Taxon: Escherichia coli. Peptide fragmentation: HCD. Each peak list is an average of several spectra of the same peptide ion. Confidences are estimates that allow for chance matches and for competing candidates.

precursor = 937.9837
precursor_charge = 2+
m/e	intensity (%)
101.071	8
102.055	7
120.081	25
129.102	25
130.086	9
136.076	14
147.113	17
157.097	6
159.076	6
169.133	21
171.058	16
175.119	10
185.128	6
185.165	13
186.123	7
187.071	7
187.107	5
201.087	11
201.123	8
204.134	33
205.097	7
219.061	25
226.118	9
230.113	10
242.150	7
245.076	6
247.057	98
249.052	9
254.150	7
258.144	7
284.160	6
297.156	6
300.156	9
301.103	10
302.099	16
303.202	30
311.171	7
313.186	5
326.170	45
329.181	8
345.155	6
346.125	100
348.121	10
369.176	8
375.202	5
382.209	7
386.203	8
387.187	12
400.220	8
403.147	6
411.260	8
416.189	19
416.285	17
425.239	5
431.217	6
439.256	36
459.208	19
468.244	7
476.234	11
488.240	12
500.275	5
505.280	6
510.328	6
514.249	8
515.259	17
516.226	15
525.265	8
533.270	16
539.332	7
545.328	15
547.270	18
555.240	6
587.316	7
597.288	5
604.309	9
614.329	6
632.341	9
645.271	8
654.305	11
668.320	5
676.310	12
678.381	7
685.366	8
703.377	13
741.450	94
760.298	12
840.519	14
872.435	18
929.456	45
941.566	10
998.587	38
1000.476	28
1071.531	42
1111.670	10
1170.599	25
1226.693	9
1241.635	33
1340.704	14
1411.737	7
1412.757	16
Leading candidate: CM[Oxidation]VIGEDLGTVPVEIVGK
P(correct): 0.99
Formula: C81H139N19O27S2 | Theoretical neutral mass: 1873.9529 Da | Matched intensity: 32% | Protein: 4-alpha-glucanotransferase (malQ, P15977) | Taxon: Escherichia coli | Residues whose order the peaks leave open: C1-I4, G5-E6, P12-V13
Peaks accounted for:
| m/z | ion |
|---|---|
| 147.113 | y1 |
| 204.134 | y2 |
| 303.202 | y3 |
| 416.285 | y4 |
| 545.328 | y5 |
| 741.450 | y7 |
| 840.519 | y8 |
| 941.566 | y9 |
| 998.587 | y10 |
| 1111.670 | y11 |
| 1226.693 | y12 |
| 1412.757 | y14 |
| 129.102 | y1-H2O |
| 130.086 | y1-NH3 |
| 186.123 | y2-H2O |
| 187.107 | y2-NH3 |
| 258.144 | internal GTV |
| 300.156 | internal IGE |
| 302.099 | internal GED |
| 326.170 | internal PVE |
| 387.187 | internal DLGT |
| 425.239 | internal VPVE |
| 439.256 | internal PVEI |
| 102.055 | E immonium |